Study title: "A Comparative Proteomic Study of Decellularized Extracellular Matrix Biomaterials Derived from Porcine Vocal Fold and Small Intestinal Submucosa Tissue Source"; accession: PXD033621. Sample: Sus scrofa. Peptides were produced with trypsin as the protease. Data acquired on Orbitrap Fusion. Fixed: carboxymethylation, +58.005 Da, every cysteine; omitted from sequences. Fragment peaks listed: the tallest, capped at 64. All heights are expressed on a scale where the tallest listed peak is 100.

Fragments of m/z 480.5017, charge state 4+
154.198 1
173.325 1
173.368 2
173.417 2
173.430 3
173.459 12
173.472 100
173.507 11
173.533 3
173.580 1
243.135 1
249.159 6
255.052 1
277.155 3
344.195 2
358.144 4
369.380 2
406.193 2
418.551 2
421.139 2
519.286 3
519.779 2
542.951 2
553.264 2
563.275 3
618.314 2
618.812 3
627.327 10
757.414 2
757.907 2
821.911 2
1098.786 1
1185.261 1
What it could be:
1) YLEFISEAIIQVLQSK, carrying a calcium ion in place of two protons (+37.947 Da) at an undetermined site (0.40)
Observed mass: 1917.978 Da
Peak identities: 249.159 (a2), 277.155 (b2), 344.195 (y3-H2O), 406.193 (b3), 553.264 (b4), 618.314 (y11-H2O^2), 618.812 (y11-NH3^2), 627.327 (y11^2), 757.414 (y13^2), 821.911 (y14^2)